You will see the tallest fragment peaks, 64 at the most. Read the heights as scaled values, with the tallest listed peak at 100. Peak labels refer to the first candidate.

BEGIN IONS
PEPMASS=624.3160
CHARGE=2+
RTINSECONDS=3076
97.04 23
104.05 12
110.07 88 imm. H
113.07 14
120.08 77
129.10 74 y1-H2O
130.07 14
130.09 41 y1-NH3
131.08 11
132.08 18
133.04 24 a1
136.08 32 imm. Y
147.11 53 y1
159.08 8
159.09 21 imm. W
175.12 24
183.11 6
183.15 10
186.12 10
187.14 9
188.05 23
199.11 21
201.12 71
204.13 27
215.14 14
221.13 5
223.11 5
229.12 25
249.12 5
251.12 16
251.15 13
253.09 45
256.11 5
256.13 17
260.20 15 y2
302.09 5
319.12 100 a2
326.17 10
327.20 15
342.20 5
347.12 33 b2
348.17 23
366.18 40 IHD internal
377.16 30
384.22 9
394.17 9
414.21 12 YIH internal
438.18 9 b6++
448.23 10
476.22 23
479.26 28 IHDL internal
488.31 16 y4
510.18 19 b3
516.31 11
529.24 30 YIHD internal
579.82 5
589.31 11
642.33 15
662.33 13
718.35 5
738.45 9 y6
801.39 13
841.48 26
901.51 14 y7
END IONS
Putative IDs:
1. C(cam)WYIHDLLK (99%)
Modified residues: carbamidomethylation on C1
Neutral mass: 1246.617 Da
Residues the ladder does not order: C1-W2, I4-H5

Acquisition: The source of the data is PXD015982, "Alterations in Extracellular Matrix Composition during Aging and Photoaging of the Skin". Sample from Homo sapiens. The enzyme used for digestion was trypsin. MS used: LTQ Orbitrap Velos.